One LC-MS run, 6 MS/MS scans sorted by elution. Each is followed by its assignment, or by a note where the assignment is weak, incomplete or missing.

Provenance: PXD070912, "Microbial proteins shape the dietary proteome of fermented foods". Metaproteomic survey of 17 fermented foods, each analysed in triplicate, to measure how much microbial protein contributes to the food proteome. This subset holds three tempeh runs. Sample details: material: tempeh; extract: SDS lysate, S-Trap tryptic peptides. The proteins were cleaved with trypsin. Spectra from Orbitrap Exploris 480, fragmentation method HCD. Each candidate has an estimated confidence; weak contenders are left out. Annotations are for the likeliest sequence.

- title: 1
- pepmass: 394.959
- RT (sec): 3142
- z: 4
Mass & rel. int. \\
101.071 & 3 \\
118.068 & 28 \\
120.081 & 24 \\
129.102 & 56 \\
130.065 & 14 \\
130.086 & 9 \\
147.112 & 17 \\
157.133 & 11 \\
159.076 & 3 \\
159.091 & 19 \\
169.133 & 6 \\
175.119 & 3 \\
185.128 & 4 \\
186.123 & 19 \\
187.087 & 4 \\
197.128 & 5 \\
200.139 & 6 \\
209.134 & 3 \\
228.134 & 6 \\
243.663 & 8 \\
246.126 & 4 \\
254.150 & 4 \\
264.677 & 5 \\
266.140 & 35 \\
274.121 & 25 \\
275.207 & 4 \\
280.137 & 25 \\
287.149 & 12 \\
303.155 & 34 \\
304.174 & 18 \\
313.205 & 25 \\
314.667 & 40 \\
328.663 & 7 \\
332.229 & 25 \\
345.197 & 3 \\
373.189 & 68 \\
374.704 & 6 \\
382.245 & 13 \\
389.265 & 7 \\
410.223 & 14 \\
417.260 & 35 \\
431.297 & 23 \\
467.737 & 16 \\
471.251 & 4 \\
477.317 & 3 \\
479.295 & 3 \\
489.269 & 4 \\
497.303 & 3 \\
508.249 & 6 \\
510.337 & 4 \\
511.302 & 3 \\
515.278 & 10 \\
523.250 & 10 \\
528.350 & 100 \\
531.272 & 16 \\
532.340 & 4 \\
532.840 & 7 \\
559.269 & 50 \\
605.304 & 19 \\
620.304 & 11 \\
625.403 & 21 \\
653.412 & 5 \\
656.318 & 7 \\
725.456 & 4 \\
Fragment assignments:
  147.112 y1 +K
  489.269 y4 +DQV
  620.304 y5 +M
  374.704 y6++ +K
  410.223 y7++ +A
  467.737 y8++ +N(deam)
  304.174 b2 +FR
  417.260 b3 +L
  209.134 b3++
  129.102 y1-H2O
  130.086 y1-NH3
  471.251 y4-H2O
  523.250 y9-H2O++
  287.149 b2-NH3
  389.265 a3
  101.071 imm Q
  120.081 imm F
Hits:
- FRLPEN(deam)AKMDQVK	high
Intensity explained: 25%; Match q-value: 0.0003

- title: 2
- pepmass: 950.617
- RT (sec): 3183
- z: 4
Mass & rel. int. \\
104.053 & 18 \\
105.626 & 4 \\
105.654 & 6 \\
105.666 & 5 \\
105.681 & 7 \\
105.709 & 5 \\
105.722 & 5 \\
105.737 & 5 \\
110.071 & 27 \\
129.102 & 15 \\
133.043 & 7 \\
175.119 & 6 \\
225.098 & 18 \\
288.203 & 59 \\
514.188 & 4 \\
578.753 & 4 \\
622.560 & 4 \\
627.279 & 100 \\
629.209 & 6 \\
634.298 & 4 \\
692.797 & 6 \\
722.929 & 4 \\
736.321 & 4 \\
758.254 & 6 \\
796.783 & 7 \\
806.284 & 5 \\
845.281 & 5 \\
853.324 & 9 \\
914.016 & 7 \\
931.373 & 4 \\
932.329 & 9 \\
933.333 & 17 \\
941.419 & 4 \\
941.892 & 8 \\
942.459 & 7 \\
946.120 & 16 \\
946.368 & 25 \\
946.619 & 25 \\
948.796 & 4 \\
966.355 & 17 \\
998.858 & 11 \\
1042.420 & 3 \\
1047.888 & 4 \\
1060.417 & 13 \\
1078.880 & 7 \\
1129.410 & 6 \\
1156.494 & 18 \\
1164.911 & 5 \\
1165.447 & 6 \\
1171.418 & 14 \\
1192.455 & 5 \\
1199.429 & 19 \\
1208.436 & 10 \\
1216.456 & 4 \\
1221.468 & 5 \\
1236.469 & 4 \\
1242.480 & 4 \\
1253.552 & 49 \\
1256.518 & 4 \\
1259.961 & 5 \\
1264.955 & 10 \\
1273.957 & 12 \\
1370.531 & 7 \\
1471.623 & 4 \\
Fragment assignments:
  175.119 y1 +R
  288.203 y2 +I
  634.298 y5 +C(cam)AD
  931.373 y7 +C(cam)H
  1156.494 y9 +PQ
  578.753 y9++
  1253.552 y10 +P
  627.279 y10++
  692.797 y11++ +M
  1471.623 y12 +S
  736.321 y12++
  1370.531 y22++
  914.016 y22+++
  1192.455 y30+++
  1221.468 y31+++ +S
  225.098 b2 +HS
  514.188 b5 +SSD
  629.209 b6 +D
  758.254 b7 +E
  845.281 b8 +S
  932.329 b9 +S
  1060.417 b10 +K
  796.783 b14++
  853.324 b15++ +L
  933.333 b16++ +C(cam)
  622.560 b16+++
  998.858 b17++ +M
  1078.880 b18++ +C(cam)
  1129.410 b19++ +T
  1164.911 b20++ +A
  1208.436 b21++ +S
  1273.957 b22++ +M
  1171.418 b30+++
  1042.420 b10-H2O
  1199.429 b21-H2O++
  1264.955 b22-H2O++
  946.120 prec-H2O++++
  946.368 prec-NH3++++
  104.053 imm M
  110.071 imm H
  133.043 imm C(cam)
  946.619 prec-NH3++++ 13C
Hits:
- HSSSDDESSKPC(cam)C(cam)DLC(cam)MC(cam)TASMPPQC(cam)HC(cam)ADIR	high
Intensity explained: 82%; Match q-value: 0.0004

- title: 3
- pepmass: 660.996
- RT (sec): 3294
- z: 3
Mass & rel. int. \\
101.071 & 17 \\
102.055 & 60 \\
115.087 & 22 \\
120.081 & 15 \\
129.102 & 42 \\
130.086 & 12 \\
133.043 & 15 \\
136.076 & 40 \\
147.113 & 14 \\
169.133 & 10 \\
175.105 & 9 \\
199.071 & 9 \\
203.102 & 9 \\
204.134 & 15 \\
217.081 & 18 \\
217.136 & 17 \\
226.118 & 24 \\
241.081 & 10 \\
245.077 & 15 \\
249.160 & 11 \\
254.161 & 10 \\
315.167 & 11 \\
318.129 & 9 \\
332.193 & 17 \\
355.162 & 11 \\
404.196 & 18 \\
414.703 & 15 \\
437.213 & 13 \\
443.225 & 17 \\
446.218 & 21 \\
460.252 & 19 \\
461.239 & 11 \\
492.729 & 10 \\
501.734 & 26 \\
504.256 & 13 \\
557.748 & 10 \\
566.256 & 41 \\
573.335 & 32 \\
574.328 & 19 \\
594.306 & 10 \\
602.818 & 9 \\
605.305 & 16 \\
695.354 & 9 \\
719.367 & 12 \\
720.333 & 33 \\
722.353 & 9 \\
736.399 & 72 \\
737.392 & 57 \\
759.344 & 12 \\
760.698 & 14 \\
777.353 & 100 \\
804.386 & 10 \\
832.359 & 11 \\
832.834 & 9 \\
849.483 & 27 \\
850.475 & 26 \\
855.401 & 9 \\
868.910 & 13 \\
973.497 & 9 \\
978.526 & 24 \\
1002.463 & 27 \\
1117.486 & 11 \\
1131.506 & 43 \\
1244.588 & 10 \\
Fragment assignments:
  147.113 y1 +K
  204.134 y2 +G
  332.193 y3 +Q
  460.252 y4 +Q
  573.335 y5 +I
  736.399 y6 +Y
  849.483 y7 +I
  978.526 y8 +E
  254.161 b2 +RP
  504.256 b4 +SY
  605.305 b5 +T
  720.333 b6 +N(deam)
  777.353 b7 +G
  1002.463 b9 +PQ
  501.734 b9++
  1131.506 b10 +E
  566.256 b10++
  1244.588 b11 +I
  129.102 y1-H2O
  130.086 y1-NH3
  315.167 y3-NH3
  443.225 y4-NH3
  719.367 y6-NH3
  855.401 y15-NH3++
  759.344 b7-H2O
  492.729 b9-H2O++
  557.748 b10-NH3++
  199.071 internal TN(deam)-H2O
  217.081 internal TN(deam)
  226.118 internal PQ
  355.162 internal PQE
  101.071 imm Q
  102.055 imm E
  136.076 imm Y
Hits:
- RPSYTN(deam)GPQEIYIQQGK isolated at M+1	fairly high
Intensity explained: 66%

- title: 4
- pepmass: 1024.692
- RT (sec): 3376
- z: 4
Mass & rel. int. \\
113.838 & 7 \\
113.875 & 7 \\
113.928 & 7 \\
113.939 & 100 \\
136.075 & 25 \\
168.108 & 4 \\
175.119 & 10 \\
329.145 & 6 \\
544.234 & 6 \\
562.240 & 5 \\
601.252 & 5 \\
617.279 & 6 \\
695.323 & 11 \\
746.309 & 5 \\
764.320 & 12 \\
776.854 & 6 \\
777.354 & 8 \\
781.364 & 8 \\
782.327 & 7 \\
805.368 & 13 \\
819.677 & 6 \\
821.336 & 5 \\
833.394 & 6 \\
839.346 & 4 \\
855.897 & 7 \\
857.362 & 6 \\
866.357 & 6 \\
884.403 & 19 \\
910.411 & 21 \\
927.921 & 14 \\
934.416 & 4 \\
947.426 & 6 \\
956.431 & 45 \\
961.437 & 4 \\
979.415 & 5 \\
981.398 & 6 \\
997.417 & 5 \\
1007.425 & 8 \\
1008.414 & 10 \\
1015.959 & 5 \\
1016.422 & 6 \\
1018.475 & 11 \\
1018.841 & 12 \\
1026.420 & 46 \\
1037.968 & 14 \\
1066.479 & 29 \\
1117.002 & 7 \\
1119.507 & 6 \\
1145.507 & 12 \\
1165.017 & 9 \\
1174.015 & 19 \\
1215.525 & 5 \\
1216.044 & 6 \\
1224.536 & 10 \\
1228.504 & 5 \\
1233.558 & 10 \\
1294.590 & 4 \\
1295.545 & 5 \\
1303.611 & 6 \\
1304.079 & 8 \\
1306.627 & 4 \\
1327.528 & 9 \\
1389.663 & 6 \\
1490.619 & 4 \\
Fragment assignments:
  175.119 y1 +R
  833.394 y7
  961.437 y9 +GA
  1018.475 y10 +G
  1119.507 y11 +T
  1233.558 y12 +N
  617.279 y12++
  1389.663 y14 +GV
  695.323 y14++
  776.854 y15++ +Y
  805.368 y16++ +G
  855.897 y17++ +T
  884.403 y18++ +G
  927.921 y19++ +S
  956.431 y20++ +G
  1037.968 y21++ +Y
  1066.479 y22++ +G
  1117.002 y23++ +T
  1145.507 y24++ +G
  1174.015 y25++ +G
  1224.536 y26++ +T
  562.240 b7
  782.327 b9 +GY
  839.346 b10 +G
  997.417 b12 +GT
  1327.528 b16
  1490.619 b17 +Y
  947.426 y20-H2O++
  1165.017 y25-H2O++
  1215.525 y26-H2O++
  1216.044 y26-NH3++
  1294.590 y28-H2O++
  329.145 b4-H2O
  544.234 b7-H2O
  601.252 b8-H2O
  764.320 b9-H2O
  821.336 b10-H2O
  979.415 b12-H2O
  136.075 imm Y
  777.354 y15++ 13C
Hits:
- SGTTGGTGYGGTGGTDYGTTGGTGYGSGTGYGVNTGGAHTEAGYR	fairly high
Intensity explained: 57%

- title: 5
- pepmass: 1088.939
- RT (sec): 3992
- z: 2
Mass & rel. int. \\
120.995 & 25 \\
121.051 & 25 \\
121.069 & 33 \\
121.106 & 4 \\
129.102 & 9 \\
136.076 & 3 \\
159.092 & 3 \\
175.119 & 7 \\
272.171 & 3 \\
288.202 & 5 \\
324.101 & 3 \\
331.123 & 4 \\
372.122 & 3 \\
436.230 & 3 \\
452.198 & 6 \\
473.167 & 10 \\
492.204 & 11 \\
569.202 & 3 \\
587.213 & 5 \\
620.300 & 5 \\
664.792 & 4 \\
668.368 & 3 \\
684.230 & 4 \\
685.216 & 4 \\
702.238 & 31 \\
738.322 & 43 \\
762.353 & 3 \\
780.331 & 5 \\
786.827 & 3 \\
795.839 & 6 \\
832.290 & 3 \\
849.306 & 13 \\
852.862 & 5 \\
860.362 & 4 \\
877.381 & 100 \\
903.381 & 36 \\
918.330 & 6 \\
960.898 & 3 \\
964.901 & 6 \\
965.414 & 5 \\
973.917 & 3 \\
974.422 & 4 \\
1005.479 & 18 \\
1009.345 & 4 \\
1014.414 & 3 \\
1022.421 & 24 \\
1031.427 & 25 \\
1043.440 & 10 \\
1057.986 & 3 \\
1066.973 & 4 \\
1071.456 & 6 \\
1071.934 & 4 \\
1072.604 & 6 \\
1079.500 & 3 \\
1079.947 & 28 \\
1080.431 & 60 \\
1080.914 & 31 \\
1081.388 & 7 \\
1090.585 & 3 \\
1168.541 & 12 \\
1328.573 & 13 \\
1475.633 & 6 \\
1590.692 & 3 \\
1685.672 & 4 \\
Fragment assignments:
  492.204 y4
  620.300 y5 +K
  780.331 y6 +C(cam)
  877.381 y7 +P
  1005.479 y8 +K
  1168.541 y9 +Y
  1328.573 y10 +C(cam)
  664.792 y10++
  1475.633 y11 +F
  738.322 y11++
  795.839 y12++ +D
  852.862 y13++ +N
  903.381 y14++ +T
  960.898 y15++ +D
  372.122 b3 +C(pyrocam)LD
  473.167 b4 +T
  587.213 b5 +N
  702.238 b6 +D
  849.306 b7 +F
  1009.345 b8 +C(cam)
  1685.672 b13
  964.901 b15++ +SR
  1022.421 b16++ +D
  860.362 y7-NH3
  786.827 y12-H2O++
  569.202 b5-H2O
  684.230 b6-H2O
  685.216 b6-NH3
  832.290 b7-NH3
  1079.947 prec-H2O++
  1080.431 prec-NH3++
  324.101 internal C(cam)Y
  331.123 internal DTN
  452.198 internal C(cam)YK
  136.076 imm Y
Hits:
- C(pyrocam)LDTNDFC(cam)YKPC(cam)KSRDD	medium

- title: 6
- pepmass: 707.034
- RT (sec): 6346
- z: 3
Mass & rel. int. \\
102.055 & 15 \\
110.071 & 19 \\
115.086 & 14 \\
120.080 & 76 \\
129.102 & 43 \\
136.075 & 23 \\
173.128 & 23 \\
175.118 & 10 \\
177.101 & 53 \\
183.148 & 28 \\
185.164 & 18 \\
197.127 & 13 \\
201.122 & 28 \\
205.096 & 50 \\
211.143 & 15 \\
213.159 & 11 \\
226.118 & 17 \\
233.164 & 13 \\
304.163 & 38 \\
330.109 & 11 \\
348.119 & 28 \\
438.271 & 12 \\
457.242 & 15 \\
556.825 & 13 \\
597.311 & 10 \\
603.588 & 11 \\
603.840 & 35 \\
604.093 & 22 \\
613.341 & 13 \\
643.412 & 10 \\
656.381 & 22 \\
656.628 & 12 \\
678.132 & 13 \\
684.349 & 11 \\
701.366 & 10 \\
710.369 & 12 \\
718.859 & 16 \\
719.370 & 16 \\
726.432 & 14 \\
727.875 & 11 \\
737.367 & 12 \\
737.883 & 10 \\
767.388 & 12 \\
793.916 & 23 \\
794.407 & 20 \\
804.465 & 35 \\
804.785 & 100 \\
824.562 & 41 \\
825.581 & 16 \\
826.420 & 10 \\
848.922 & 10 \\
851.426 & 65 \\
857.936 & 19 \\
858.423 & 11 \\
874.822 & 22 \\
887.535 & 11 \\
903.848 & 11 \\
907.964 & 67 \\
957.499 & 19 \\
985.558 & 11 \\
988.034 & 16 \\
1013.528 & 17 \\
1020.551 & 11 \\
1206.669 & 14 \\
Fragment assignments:
  457.242 y4
  613.341 y5 +R
  985.558 y8 +MKL
  737.367 y12++
  793.916 y13++ +I
  851.426 y14++ +D
  907.964 y15++ +I
  957.499 y16++ +V
  205.096 b2 +GF
  304.163 b3 +V
  177.101 a2
  102.055 imm E
  120.080 imm F
Hits:
- GFVIDIEETEMKLRPPFP isolated at M+1	high
Intensity explained: 32%; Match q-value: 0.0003